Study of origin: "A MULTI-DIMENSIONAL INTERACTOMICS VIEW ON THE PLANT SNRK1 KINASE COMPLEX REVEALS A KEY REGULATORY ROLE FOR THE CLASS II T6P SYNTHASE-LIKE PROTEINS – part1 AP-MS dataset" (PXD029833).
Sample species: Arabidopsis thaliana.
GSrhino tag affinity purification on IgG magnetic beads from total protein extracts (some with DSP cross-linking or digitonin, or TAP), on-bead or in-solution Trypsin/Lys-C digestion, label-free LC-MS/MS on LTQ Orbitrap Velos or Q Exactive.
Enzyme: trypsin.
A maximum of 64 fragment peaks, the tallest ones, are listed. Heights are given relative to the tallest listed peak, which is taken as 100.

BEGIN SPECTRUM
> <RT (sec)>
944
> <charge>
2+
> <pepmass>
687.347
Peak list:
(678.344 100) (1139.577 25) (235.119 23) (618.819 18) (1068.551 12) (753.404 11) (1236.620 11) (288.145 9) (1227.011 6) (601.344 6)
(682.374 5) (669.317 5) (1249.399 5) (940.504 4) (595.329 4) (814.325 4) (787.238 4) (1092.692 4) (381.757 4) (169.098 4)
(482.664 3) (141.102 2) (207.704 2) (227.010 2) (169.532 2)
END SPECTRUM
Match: HPAESVASPVSHR, 0.99
Modifications: none | Elemental formula: C58H92N20O19 | Cleavages seen: 6 of 12 | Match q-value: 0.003 | Order taken from the database: E4-V6, P9-R13
What each peak is: 678.344 is prec-H2O^2, 1139.577 is y11, 235.119 is b2, 618.819 is y12^2, 1068.551 is y10, 753.404 is y7, 1236.620 is y12, 288.145 is b3-H2O, 682.374 is y6, 595.329 is y5, 169.098 is int. PA, 141.102 is int. PA-CO